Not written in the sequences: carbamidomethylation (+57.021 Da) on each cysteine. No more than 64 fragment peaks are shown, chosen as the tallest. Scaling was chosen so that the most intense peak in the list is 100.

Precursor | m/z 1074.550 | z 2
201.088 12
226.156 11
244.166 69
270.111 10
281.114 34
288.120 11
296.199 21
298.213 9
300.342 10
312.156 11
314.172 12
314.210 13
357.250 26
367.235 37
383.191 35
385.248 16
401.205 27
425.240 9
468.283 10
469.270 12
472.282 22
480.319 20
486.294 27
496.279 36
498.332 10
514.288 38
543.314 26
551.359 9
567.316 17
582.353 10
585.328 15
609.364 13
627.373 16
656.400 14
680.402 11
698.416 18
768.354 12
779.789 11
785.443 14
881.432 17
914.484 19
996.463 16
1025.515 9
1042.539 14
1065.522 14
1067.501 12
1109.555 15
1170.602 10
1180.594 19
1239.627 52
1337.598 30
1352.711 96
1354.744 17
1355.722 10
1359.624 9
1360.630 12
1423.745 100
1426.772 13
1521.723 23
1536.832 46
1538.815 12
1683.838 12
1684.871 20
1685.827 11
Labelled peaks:
y2 244.166
y3 357.250
y4 472.282
y5 543.314
y6 656.400
y7 785.443
y8 914.484
y9 1042.539
y10 1170.602
y11 1337.598
y13 1521.723
b3 314.172
b4 401.205
b5 514.288
b6 627.373
b7 698.416
y2-H2O 226.156
y9-NH3 1025.515
y11-H3PO4 1239.627
y12-H3PO4 1352.711
y13-H3PO4 1423.745
y14-H3PO4 1536.832
b4-H2O 383.191
b5-H2O 496.279
b6-H2O 609.364
b7-H2O 680.402
a5 486.294
int(AE) 201.088
int(AES-H2O) 270.111
int(AES) 288.120
int(SLL-H2O) 296.199
int(LLA) 298.213
int(SLL) 314.210
int(SLLA) 385.248
First choice: LAESLLALS[Phospho]QQEELADLPK [99%]
Molecular formula: C91H155N22O35P
Theoretical neutral mass: 2147.0763 Da
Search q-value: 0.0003
Species: Homo sapiens
Precursor neutral mass: 2147.085 Da
Order not fixed by the main ion series: L1-E3, P18-K19

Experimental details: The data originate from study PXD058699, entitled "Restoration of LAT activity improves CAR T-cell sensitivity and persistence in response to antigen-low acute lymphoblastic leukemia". Sample from Homo sapiens. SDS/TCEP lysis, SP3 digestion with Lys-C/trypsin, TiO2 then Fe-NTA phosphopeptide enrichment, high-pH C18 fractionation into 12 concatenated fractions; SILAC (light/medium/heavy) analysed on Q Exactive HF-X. Sample conditions: strain: Jurkat (CD22BBz CAR clone) co-incubated with NALM6; material: cells; time: 15 min co-incubation; extract: phosphopeptides (TiO2 and Fe-NTA enrichment); fraction: high pH fraction 11. Proteins were proteolysed with trypsin. Instrument and fragmentation method: Q Exactive HF-X, HCD.